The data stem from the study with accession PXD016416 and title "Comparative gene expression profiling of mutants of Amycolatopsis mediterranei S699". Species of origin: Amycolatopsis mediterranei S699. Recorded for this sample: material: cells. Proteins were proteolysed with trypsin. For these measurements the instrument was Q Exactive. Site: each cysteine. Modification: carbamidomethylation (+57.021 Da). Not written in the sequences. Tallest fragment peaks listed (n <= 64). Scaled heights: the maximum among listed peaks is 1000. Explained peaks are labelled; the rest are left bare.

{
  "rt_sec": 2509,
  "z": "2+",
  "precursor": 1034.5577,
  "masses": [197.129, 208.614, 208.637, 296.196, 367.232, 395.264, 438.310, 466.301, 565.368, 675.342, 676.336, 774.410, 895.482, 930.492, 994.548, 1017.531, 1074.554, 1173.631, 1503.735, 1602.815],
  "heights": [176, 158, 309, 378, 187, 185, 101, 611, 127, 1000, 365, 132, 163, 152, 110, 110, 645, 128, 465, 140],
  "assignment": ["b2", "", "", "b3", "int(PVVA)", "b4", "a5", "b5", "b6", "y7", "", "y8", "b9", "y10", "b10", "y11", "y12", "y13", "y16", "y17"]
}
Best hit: VPVVAVSNEVGSGVVPATSSGR
Confidence: very strong, 99%
Modifications: none
Cleavages seen: 11 of 21
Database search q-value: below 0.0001
Source protein: Adenosylcobinamide kinase (RAM_36155, A0A9R0UC99)
Protein positions: 161-182
Measured neutral mass: 2067.101 Da